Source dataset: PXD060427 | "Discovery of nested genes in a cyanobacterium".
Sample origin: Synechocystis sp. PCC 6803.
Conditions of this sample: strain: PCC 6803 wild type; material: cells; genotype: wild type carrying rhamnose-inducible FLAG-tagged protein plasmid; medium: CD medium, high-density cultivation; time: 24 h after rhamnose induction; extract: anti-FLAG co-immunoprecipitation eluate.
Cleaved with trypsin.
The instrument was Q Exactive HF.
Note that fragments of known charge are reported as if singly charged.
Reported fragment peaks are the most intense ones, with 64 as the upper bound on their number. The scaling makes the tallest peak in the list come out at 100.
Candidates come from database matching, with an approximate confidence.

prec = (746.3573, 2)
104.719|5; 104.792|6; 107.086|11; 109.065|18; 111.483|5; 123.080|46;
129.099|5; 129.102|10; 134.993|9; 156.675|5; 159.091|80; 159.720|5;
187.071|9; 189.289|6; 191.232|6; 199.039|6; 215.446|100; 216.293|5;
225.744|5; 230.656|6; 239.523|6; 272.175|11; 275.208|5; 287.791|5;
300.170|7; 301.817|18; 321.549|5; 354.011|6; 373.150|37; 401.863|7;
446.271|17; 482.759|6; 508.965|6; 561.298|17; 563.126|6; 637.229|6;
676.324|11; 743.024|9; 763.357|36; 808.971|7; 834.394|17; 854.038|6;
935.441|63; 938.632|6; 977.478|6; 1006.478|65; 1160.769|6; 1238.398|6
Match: GEWLATASDDGTIR (0.99)
Modified residues: none
Chemical formula: C63H98N18O24
Mass error: -0.1 ppm
Explained intensity: 49%
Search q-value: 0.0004
From protein: WD repeat-containing protein slr1409 (slr1409, P73594)
Position in protein: 266-279
Organism: Synechocystis sp.
Order taken from the database: G1-E2, G11-R14
Labelled peaks: 446.271 is y4 | 561.298 is y5 | 676.324 is y6 | 763.357 is y7 | 834.394 is y8 | 935.441 is y9 | 1006.478 is y10 | 187.071 is b2 | 373.150 is b3 | 272.175 is internal WL-28 | 300.170 is internal WL | 159.091 is W immonium